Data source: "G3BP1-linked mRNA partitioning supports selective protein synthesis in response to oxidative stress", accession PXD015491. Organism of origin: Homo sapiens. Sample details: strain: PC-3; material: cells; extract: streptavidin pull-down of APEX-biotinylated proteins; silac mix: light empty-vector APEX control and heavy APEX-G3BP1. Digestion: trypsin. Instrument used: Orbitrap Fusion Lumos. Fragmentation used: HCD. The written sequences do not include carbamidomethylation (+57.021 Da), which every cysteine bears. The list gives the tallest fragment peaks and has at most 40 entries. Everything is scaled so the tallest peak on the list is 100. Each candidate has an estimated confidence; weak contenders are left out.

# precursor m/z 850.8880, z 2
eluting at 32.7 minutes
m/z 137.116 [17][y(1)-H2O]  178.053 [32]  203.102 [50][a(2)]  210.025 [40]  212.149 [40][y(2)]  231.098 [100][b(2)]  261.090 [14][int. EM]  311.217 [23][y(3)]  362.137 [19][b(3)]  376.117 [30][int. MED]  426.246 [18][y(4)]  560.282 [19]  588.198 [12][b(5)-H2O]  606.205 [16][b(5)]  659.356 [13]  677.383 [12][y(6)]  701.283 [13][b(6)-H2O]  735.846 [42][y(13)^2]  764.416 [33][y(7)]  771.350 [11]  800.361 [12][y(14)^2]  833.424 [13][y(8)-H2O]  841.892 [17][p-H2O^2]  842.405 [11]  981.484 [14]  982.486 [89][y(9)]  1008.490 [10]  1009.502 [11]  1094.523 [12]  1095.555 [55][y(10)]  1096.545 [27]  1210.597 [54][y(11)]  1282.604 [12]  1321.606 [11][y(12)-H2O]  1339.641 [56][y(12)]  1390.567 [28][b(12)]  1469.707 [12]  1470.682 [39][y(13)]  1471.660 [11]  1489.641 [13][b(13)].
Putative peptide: TEMEDLMSSK[Label:13C(6)15N(2)]DDVGK[Label:13C(6)15N(2)] (99%)
PTMs: a heavy SILAC label on K10 and a heavy SILAC label on K15; Formula: C55[13C]12H113N13[15N]4O29S2; Monoisotopic mass: 1699.7616 Da; Share of listed intensity explained: 78%; Cleavages seen: 11 of 14; From protein: Myosin-9 (MYH9, P35579); Residues: 1504-1518; Protein's organism: Homo sapiens; Residues the ladder does not order: M7-S8, K10-D11, G14-K15